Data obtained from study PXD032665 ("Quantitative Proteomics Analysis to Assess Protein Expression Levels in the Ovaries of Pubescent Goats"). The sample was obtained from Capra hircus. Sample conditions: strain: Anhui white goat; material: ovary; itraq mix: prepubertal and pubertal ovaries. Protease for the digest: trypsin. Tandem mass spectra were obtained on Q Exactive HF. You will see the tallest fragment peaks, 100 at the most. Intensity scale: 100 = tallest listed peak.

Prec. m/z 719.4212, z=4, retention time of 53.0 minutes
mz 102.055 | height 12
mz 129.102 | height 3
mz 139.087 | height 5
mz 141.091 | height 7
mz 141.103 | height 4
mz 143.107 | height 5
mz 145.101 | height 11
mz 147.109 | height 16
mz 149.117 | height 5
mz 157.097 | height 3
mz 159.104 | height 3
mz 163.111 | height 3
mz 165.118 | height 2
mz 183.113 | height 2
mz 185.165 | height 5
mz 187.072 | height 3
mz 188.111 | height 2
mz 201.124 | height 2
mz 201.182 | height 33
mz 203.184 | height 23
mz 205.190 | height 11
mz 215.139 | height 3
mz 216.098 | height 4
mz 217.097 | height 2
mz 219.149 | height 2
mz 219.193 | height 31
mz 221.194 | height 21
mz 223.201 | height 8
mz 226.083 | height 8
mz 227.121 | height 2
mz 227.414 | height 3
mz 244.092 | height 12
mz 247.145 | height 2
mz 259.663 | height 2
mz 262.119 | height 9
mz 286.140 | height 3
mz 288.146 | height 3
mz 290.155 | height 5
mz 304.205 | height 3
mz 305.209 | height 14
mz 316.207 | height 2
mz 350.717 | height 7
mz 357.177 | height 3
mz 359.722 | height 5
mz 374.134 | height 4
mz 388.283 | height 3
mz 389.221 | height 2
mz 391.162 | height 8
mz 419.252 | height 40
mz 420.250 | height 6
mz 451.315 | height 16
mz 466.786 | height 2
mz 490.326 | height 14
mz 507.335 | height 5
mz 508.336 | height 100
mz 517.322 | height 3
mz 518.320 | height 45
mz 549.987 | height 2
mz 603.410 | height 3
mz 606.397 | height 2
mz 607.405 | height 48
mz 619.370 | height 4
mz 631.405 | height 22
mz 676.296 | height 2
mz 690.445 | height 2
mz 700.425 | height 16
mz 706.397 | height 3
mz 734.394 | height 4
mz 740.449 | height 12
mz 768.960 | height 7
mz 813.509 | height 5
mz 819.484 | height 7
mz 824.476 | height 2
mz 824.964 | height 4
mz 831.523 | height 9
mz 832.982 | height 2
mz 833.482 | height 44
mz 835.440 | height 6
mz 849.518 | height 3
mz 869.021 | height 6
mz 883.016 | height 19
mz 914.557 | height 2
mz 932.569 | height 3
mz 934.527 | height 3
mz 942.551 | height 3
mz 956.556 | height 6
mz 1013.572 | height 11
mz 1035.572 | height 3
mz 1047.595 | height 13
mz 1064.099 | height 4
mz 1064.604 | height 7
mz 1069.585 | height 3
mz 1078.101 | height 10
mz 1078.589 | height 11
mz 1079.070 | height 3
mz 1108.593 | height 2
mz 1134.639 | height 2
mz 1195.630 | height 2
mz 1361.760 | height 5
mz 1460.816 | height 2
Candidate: [iTRAQ8plex]-NVLSLTDK[iTRAQ8plex]GEVFNELVGK[iTRAQ8plex]
Match probability: 0.99
Other contenders: none
Mods: an iTRAQ 8-plex tag on the N-terminus, an iTRAQ 8-plex tag on K8 and an iTRAQ 8-plex tag on K18; Elemental formula: C108[13C]21H216N31[15N]3O38; Backbone bonds with an ion: 16 of 17; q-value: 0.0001; Order not shown by the fragments: S4-L5
Annotation: 508.336 [y2] | 607.405 [y3] | 518.320 [b2] | 833.482 [b10++] | 419.252 [b1] | 631.405 [b3] | 883.016 [b11++] | 700.425 [b4-H2O] | 451.315 [y1] | 490.326 [a2] | 305.209 [intact tag] | 1047.595 [b7] | 740.449 [b8++] | 244.092 [int. NE] | 102.055 [E immonium] | 1013.572 [b13++] | 1078.101 [b14++] | 262.119 [int. FN] | 831.523 [b5] | 391.162 [int. FNE] | 226.083 [int. NE-H2O] | 819.484 [y17+++] | 768.960 [b9++] | 956.556 [b12++] | 813.509 [b5-H2O] | 619.370 [int. K[iTRAQ8plex]GE] | 216.098 [int. NE-CO] | 734.394 [int. DK[iTRAQ8plex]GE] | 824.964 [b10-NH3++] | 286.140 [int. GEV] | 304.205 [y3++] | 129.102 [int. VG-CO] | 603.410 [a3] | 932.569 [b6] | 157.097 [int. VG] | 357.177 [int. NEL] | 187.072 [int. GE] | 1069.585 [b14-NH3++] | 706.397 [int. TDK[iTRAQ8plex]G] | 215.139 [int. LT] | 849.518 [y5] | 824.476 [b10-H2O++] | 201.124 [int. LS] | 1134.639 [b15++] | 247.145 [int. VF] | 183.113 [int. LS-H2O] | 219.149 [int. VF-CO]